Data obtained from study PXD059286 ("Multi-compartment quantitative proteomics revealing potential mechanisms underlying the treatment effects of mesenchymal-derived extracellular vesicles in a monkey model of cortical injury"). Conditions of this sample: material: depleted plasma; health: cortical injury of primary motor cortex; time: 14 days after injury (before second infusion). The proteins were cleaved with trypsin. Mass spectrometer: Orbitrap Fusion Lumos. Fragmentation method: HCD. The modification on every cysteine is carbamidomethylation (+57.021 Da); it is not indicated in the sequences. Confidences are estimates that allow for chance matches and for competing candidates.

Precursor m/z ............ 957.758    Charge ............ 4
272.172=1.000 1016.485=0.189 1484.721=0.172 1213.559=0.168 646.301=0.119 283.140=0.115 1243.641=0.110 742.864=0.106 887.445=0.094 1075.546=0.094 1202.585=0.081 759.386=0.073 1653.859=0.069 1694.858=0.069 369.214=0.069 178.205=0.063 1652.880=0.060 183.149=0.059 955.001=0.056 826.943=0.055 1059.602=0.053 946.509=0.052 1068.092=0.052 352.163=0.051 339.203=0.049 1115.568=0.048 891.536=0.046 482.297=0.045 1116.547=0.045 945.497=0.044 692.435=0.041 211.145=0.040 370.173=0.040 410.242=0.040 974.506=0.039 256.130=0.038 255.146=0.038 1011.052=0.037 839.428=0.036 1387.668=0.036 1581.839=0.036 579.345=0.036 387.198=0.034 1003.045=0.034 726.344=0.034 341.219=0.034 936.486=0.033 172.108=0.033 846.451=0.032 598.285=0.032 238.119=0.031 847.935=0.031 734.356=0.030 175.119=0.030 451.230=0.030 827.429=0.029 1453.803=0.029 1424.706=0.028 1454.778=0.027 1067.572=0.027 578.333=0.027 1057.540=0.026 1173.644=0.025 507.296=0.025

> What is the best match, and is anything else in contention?
IKEATMTAQTPAPIQAPSAILPLPGQSVEQLCVDPR
Estimated probability: 99%

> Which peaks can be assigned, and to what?
| m/z | ion |
|---|---|
| 175.119 | y(1) |
| 272.172 | y(2) |
| 387.198 | y(3) |
| 646.301 | y(5) |
| 759.386 | y(6) |
| 887.445 | y(7) |
| 1016.485 | y(8) |
| 1115.568 | y(9) |
| 1202.585 | y(10) |
| 1387.668 | y(12) |
| 1484.721 | y(13) |
| 742.864 | y(13)++ |
| 1694.858 | y(15) |
| 847.935 | y(15)++ |
| 846.451 | b(8) |
| 974.506 | b(9) |
| 1075.546 | b(10) |
| 1243.641 | b(12) |
| 1581.839 | b(15) |
| 1652.880 | b(16) |
| 826.943 | b(16)++ |
| 1011.052 | b(20)++ |
| 255.146 | y(2)-NH3 |
| 370.173 | y(3)-NH3 |
| 734.356 | y(13)-NH3++ |
| 839.428 | y(15)-NH3++ |
| 1057.540 | b(10)-H2O |
| 945.497 | b(19)-H2O++ |
| 946.509 | a(9) |
| 183.149 | int PI-CO |
| 211.145 | int PI |
| 238.119 | int APS-H2O |
| 256.130 | int APS |
| 283.140 | int PGQ |
| 339.203 | int PIQ |
| 369.214 | int PSAI |
| 410.242 | int APIQ |
| 482.297 | int PSAIL |
| 507.296 | int PAPIQ |
| 578.333 | int PAPIQA |
| 598.285 | int PGQSVE |